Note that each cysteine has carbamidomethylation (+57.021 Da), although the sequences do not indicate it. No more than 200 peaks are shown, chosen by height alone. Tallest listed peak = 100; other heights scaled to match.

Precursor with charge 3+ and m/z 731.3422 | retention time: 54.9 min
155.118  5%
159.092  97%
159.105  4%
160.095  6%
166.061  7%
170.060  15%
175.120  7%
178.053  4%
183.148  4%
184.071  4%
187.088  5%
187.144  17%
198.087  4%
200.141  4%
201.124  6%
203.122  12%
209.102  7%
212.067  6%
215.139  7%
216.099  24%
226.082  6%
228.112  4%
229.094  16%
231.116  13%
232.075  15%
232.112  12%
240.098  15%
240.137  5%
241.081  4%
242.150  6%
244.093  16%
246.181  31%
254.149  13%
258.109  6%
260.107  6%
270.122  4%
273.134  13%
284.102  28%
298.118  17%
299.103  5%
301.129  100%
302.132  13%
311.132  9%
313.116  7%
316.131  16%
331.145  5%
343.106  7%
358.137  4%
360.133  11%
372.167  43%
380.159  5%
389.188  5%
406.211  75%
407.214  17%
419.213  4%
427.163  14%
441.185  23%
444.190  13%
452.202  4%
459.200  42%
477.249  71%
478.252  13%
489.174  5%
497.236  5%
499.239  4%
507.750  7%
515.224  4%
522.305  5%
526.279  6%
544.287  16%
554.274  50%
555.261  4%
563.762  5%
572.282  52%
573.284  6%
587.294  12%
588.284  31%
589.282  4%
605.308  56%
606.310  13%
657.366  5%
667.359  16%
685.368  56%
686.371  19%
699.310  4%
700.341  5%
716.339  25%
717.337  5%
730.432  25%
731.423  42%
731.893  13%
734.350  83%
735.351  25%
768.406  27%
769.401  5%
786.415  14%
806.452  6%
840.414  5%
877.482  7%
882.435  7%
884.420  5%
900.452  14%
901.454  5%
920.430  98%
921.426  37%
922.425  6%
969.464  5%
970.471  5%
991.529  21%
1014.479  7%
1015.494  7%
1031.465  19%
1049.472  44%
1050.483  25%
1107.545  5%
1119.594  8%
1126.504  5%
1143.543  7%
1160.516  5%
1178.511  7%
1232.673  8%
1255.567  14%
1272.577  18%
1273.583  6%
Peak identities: y(2) +VK = 246.181, y(3) +C = 406.211, y(4) +A = 477.249, y(5) +Q = 605.308, y(6) +E = 734.350, y(7) +W = 920.430, y(8) +E = 1049.472, y(9) +E = 1178.511, b(2) +YH = 301.129, b(3) +A = 372.167, b(4) +S = 459.200, b(5) +I = 572.282, b(6) +L = 685.368, b(7) +T = 786.415, b(8) +N = 900.452, b(9) 2+ +N = 507.750, b(10) +E = 1143.543, b(11) +E = 1272.577, y(3)-NH3 = 389.188, y(5)-NH3 = 588.284, y(6)-H2O = 716.339, y(7)-NH3 2+ = 452.202, y(8)-H2O = 1031.465, b(4)-H2O = 441.185, b(5)-H2O = 554.274, b(6)-H2O = 667.359, b(7)-H2O = 768.406, b(9)-NH3 2+ = 499.239, b(10)-NH3 2+ = 563.762, b(11)-NH3 = 1255.567, a(2) = 273.134, a(5) = 544.287, int(LT-CO) = 187.144, int(TN-H2O) = 198.087, int(SI) = 201.124, int(HA) = 209.102, int(LT) = 215.139, int(TN) = 216.099, int(NE-H2O) = 226.082, int(NN) = 229.094, int(AC) = 232.075, int(CV-CO) = 232.112, int(EQ-H2O) = 240.098, int(NE) = 244.093, int(EQ) = 258.109, int(CV) = 260.107, int(EW-H2O) = 298.118, int(EW) = 316.131, int(ACV) = 331.145, int(NNE) = 358.137, int(QAC) = 360.133, int(WEQ) = 444.190, int(EQAC) = 489.174, int(WEQA) = 515.224, imm(W) = 159.092, imm(W) isotope = 160.095, b(2) isotope = 302.132, y(3) isotope = 407.214, y(4) isotope = 478.252, b(5) isotope = 573.284, y(5)-NH3 isotope = 589.282, y(5) isotope = 606.310, b(6) isotope = 686.371, y(6)-H2O isotope = 717.337, y(6) isotope = 735.351, b(8) isotope = 901.454, y(7) isotope = 921.426, y(7) 2nd isotope = 922.425, y(8) isotope = 1050.483, b(11) isotope = 1273.583
ID: YHASILTNNEEWEQACVK
Probability correct: 99%
PTMs: only the fixed ones | Molecular formula: C95H142N26O32S | Calculated monoisotopic mass: 2191.0004 Da | Mass error: +2.0 ppm | Backbone bonds with an ion: 15 of 17 | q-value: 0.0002 | Order taken from the database: Y1-H2, V17-K18

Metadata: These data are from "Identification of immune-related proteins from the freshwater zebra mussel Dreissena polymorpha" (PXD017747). This one is from Dreissena polymorpha. The proteins underwent trypsin digestion. Instrument: Q Exactive HF.